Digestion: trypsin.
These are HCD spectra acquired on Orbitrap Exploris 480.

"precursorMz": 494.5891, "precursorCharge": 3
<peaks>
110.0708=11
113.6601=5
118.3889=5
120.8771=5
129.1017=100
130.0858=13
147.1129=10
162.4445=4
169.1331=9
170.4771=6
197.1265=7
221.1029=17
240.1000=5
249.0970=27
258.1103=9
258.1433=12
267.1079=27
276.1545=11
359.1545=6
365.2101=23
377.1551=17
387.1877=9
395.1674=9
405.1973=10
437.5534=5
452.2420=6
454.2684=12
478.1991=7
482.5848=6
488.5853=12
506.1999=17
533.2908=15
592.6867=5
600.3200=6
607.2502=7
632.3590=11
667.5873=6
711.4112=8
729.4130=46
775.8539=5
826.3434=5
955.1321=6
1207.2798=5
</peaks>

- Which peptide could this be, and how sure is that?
    EHQETKPVKEEK (prob. 99%)

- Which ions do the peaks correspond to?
  y1-H2O = 129.1017; y6 = 729.4130; b2-H2O = 249.0970; b2 = 267.1079; y6 2+ = 365.2101; b3-H2O = 377.1551; b4-H2O = 506.1999; y4 = 533.2908; y1-NH3 = 130.0858; PVKE internal = 454.2684; precursor-H2O 3+ = 488.5853; y2-H2O = 258.1433; y5 = 632.3590; immonium H = 110.0708; y2 = 276.1545; y3 = 405.1973; y1 = 147.1129; y3-H2O = 387.1877; QE internal = 258.1103; PV-CO internal = 169.1331; b3 = 395.1674; b5-H2O = 607.2502; PV internal = 197.1265; QET internal = 359.1545